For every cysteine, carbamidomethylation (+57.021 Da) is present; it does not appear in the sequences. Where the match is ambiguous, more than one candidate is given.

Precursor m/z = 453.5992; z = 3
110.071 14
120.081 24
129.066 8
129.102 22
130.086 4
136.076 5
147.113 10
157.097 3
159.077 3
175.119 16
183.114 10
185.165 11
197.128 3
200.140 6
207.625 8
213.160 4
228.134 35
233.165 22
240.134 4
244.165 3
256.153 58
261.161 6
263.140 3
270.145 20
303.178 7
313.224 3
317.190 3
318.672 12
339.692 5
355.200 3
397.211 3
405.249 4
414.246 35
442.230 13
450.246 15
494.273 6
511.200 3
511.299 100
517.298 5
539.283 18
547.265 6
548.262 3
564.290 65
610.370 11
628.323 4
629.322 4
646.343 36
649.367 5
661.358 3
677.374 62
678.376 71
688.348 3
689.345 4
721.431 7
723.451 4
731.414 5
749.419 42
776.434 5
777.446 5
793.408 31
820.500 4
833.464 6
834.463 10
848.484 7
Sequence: KDTPPPLVPPAAR [confident]
Modified residues: none
Formula: C62H103N17O17
Calculated mass: 1357.7718 Da
Precursor error: +2.9 ppm
Intensity explained: 39%
Backbone bonds with an ion: 8 of 12
Residues the ladder does not order: K1-P4
Matched peaks: y5 = 511.299; y5++ = 256.153; b7 = 749.419; y4 = 414.246; b5++ = 270.145; b5 = 539.283; y1 = 175.119; b4 = 442.230; b6++ = 318.672; y6 = 610.370; y4++ = 207.625; b8 = 848.484; y5-NH3 = 494.273; b7-H2O = 731.414; internal PPPL = 405.249; internal PAA = 240.134; y7 = 723.451; y8 = 820.500; y3 = 317.190

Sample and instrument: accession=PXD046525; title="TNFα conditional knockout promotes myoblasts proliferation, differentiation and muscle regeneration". Sample origin: Mus musculus. Conditions of this sample: material: primary myoblasts; genotype: floxed control (Tnf flox); time: 2 days differentiation; extract: cytoplasmic protein fraction. Digestion enzyme: trypsin. The fragmentation method was HCD, and the measurements were made on Orbitrap Exploris 480.